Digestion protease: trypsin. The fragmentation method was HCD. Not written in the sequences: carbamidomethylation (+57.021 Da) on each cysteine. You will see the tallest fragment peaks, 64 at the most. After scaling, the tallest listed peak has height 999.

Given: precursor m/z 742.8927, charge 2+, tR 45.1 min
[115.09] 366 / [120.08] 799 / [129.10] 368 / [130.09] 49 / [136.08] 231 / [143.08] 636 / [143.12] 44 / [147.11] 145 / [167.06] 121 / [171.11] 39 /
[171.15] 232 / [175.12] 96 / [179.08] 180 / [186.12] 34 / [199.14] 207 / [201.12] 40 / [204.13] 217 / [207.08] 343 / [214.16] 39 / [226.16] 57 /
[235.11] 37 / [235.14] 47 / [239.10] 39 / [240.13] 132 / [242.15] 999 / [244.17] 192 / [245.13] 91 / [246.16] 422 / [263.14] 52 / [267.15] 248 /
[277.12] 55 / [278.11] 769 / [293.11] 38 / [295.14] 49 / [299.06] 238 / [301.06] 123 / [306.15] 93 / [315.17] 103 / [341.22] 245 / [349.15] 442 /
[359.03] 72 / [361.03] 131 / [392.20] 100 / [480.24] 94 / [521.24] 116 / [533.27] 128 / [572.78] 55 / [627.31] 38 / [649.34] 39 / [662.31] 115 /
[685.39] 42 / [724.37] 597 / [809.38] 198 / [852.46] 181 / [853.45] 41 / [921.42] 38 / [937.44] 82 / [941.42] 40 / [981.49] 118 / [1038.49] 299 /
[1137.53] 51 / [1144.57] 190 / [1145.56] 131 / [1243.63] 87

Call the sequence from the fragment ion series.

The precursor sits at m/z 742.8927 with charge 2+, so the neutral mass is 1483.771 Da.

From a start of water plus a proton (19.018), the y ions read from the C-terminal end:
y1 147.11: +128.09 = K
y2 204.13: +57.02 = G
y4 480.24: +276.11 = a gap that could be E + F
y5 627.31: +147.07 = F
y6 724.37: +97.06 = P
y7 852.46: +128.09 = K
y9 1144.57: +292.11 = a gap that could be E + Y
y10 1243.63: +99.06 = V
MH+ exceeds the last y ion by 241.15, corresponding to a gap that could be L/I + Q

b series from the N-terminal end, starting value H+ (1.007):
b(n) 143.08: +142.07 = a gap consistent with A + A
b(n) 242.15: +99.07 = V
b(n) 341.22: +99.07 = V

Sequence with mass gaps: [142.07 Da]VV[292.11 Da]KPF[276.11 Da]GK.

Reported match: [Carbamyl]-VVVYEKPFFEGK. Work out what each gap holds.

142.07 Da is [Carbamyl]-V, whose residues add up to 142.074.
292.11 Da is YE, whose residues add up to 292.106.
276.11 Da is FE, whose residues add up to 276.111.
The whole peptide comes to 1483.771 Da, against 1483.771 measured.

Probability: 99%
What each peak is: 147.11 = y1+, 204.13 = y2+, 480.24 = y4+, 627.31 = y5+, 724.37 = y6+, 852.46 = y7+, 1144.57 = y9+, 572.78 = y9++, 1243.63 = y10+, 143.08 = b1+, 242.15 = b2+, 341.22 = b3+, 129.10 = y1-H2O+, 130.09 = y1-NH3+, 186.12 = y2-H2O+, 315.17 = y3-H2O+, 115.09 = a1+, 214.16 = a2+, 171.15 = int(VV-CO), 199.14 = int(VV), 226.16 = int(KP), 235.14 = int(VY-CO), 245.13 = int(PF), 263.14 = int(VY), 267.15 = int(FF-CO), 277.12 = int(FE), 293.11 = int(YE), 295.14 = int(FF), 392.20 = int(PFF), 521.24 = int(PFFE), 120.08 = Imm-F, 136.08 = Imm-Y